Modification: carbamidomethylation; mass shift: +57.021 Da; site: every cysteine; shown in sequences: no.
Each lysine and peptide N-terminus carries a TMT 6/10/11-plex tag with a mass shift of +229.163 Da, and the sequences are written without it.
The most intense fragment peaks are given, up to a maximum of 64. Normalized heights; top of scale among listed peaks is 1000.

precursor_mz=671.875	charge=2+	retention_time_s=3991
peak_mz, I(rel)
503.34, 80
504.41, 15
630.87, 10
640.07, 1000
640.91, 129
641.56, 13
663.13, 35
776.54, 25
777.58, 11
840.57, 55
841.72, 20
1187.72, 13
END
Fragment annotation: 503.34 [b3], 504.41 [b3 isotope], 663.13 [p-H2O(2+)], 840.57 [y5], 841.72 [y5 isotope]
Shortlist: {"ASDFGLM[+15.9949]K": 0.60, "anything else": 0.40}
Neutral mass: 1341.735 Da

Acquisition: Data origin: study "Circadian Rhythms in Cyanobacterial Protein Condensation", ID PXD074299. The sample originates from Synechococcus elongatus PCC 7942 = FACHB-805. Sample conditions: strain: PCC 7942; time: dusk; extract: insoluble pellet fraction. Enzyme: trypsin. Instrument: Orbitrap Fusion Lumos (fragmentation by CID). Fragment masses are of low resolution, good to about 0.5 m/z.